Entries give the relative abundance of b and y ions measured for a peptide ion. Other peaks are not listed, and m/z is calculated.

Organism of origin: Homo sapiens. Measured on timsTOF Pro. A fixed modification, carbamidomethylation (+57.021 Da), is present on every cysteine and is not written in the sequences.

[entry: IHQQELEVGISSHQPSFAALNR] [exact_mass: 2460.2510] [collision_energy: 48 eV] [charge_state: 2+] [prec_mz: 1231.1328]
Ion m/z | norm. int. | ion
251.150 | 1.00 | b2
636.310 | 0.47 | b5
875.473 | 0.45 | y8
1034.526 | 0.19 | b9
1314.655 | 0.30 | y12
1484.760 | 0.44 | y14

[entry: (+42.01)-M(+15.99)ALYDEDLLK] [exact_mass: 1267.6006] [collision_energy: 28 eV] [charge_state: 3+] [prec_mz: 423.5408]
Ion m/z | norm. int. | ion
260.197 | 0.86 | y2
261.090 | 0.63 | b2
373.281 | 0.84 | y3
374.174 | 0.52 | b3
488.308 | 1.00 | y4
617.350 | 0.40 | y5

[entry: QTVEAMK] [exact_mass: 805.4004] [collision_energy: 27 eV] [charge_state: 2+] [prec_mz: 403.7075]
Ion m/z | norm. int. | ion
278.153 | 0.87 | y2
349.190 | 0.72 | y3
478.233 | 0.38 | y4
577.301 | 0.90 | y5
678.349 | 1.00 | y6

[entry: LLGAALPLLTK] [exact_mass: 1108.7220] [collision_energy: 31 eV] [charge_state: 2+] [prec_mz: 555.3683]
Ion m/z | norm. int. | ion
248.160 | 0.12 | y2
284.197 | 0.40 | b3
361.245 | 0.50 | y3
426.271 | 0.59 | b5
474.329 | 0.31 | y4
539.355 | 0.25 | b6
571.381 | 0.81 | y5
636.408 | 0.24 | b7
684.465 | 0.21 | y6
755.503 | 0.16 | y7
826.540 | 0.22 | y8
883.561 | 1.00 | y9
996.645 | 0.16 | y10

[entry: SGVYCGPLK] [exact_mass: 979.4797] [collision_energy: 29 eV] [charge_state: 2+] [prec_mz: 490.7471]
Ion m/z | norm. int. | ion
244.129 | 0.40 | b3
260.197 | 0.65 | y2
357.250 | 0.61 | y3
414.271 | 0.45 | y4
574.302 | 0.69 | y5
737.365 | 1.00 | y6
836.433 | 0.29 | y7
893.455 | 0.22 | y8

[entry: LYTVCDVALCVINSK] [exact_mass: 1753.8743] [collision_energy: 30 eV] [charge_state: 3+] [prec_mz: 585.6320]
Ion m/z | norm. int. | ion
360.689 | 1.00 | y6 2+
560.340 | 0.90 | y5
720.371 | 0.62 | y6
752.328 | 0.57 | b6
851.397 | 0.33 | b7
904.492 | 0.27 | y8
922.434 | 0.72 | b8

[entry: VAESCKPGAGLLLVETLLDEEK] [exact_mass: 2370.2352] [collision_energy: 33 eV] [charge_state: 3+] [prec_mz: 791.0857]
Ion m/z | norm. int. | ion
450.716 | 0.78 | b9 2+
520.225 | 0.68 | y4
535.769 | 0.72 | b11 2+
633.309 | 0.18 | y5
648.853 | 0.64 | b13 2+
651.364 | 0.78 | y11 2+
746.393 | 0.62 | y6
813.432 | 0.97 | b16 2+
847.441 | 0.86 | y7
957.446 | 0.70 | b10
976.483 | 0.26 | y8
1070.530 | 0.55 | b11
1075.552 | 0.56 | y9
1101.072 | 1.00 | y20 2+
1183.614 | 0.75 | b12
1188.636 | 0.34 | y10
1296.698 | 0.35 | b13

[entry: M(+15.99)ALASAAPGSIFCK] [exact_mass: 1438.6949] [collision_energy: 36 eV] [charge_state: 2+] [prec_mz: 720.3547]
Ion m/z | norm. int. | ion
403.201 | 0.88 | b4
632.307 | 1.00 | b7
711.349 | 0.54 | y6
873.413 | 0.71 | b10
950.476 | 0.88 | y9
986.498 | 0.49 | b11
1293.597 | 0.34 | b13

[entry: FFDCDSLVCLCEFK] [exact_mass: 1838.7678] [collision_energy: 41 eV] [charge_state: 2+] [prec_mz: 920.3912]
Ion m/z | norm. int. | ion
295.144 | 0.62 | b2
423.224 | 0.56 | y3
570.202 | 0.39 | b4
583.254 | 1.00 | y4
685.229 | 0.37 | b5
696.339 | 0.57 | y5
772.261 | 0.40 | b6
856.369 | 0.61 | y6
885.345 | 0.55 | b7
955.438 | 0.68 | y7
984.413 | 0.14 | b8
1068.522 | 0.36 | y8
1155.554 | 0.52 | y9
1257.528 | 0.39 | b10
1270.581 | 0.22 | y10
1545.638 | 0.45 | y12

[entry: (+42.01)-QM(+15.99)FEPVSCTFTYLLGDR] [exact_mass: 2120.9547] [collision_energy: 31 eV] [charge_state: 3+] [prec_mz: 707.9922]
Ion m/z | norm. int. | ion
347.167 | 0.90 | y3
419.227 | 0.30 | y7 2+
460.251 | 1.00 | y4
573.336 | 0.44 | y5
736.399 | 0.90 | y6
764.877 | 0.61 | y13 2+
837.446 | 0.47 | y7
984.515 | 0.80 | y8
1085.563 | 0.40 | y9

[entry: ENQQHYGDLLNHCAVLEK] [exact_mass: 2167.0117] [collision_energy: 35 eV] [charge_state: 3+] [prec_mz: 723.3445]
Ion m/z | norm. int. | ion
244.093 | 0.44 | b2
276.155 | 0.62 | y2
372.151 | 0.43 | b3
389.239 | 0.49 | y3
428.721 | 0.82 | y7 2+
485.742 | 0.42 | y8 2+
488.308 | 0.48 | y4
500.210 | 0.28 | b4
542.284 | 0.98 | y9 2+
543.236 | 0.63 | b9 2+
559.345 | 0.36 | y5
598.826 | 0.56 | y10 2+
637.269 | 0.53 | b5
684.851 | 0.60 | y12 2+
719.376 | 0.63 | y6
766.382 | 1.00 | y13 2+
800.332 | 0.82 | b6
805.344 | 0.81 | b13 2+
834.912 | 0.74 | y14 2+
840.863 | 0.93 | b14 2+
856.435 | 0.27 | y7
890.397 | 0.75 | b15 2+
898.941 | 0.74 | y15 2+
946.939 | 0.49 | b16 2+
962.970 | 0.66 | y16 2+
970.477 | 0.32 | y8
972.381 | 0.59 | b8
1011.460 | 0.12 | b17 2+
1085.465 | 0.21 | b9
1198.549 | 0.56 | b10
1312.592 | 0.76 | b11

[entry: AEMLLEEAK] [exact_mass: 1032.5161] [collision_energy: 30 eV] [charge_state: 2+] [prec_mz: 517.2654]
Ion m/z | norm. int. | ion
332.127 | 0.39 | b3
347.193 | 0.72 | y3
476.235 | 0.61 | y4
589.319 | 0.94 | y5
702.403 | 0.63 | y6
816.381 | 0.36 | b7
833.444 | 1.00 | y7
962.486 | 0.37 | y8

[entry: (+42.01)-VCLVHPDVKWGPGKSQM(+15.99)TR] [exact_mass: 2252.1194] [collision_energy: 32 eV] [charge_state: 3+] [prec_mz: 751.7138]
Ion m/z | norm. int. | ion
489.245 | 0.46 | y9 2+
545.789 | 0.47 | b9 2+
638.829 | 0.64 | b10 2+
646.332 | 0.51 | y11 2+
695.867 | 0.43 | y12 2+
748.381 | 0.28 | b6
753.380 | 0.50 | y13 2+
863.408 | 1.00 | b7
962.476 | 0.27 | b8
977.483 | 0.37 | y9
989.487 | 0.17 | b17 2+
1090.571 | 0.09 | b9
1163.563 | 0.38 | y10
1276.651 | 0.04 | b10

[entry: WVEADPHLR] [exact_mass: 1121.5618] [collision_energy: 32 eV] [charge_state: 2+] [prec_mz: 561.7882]
Ion m/z | norm. int. | ion
415.198 | 0.39 | b3
425.262 | 0.33 | y3
522.315 | 1.00 | y4
637.342 | 0.38 | y5
708.379 | 0.36 | y6
837.421 | 0.62 | y7
936.490 | 0.46 | y8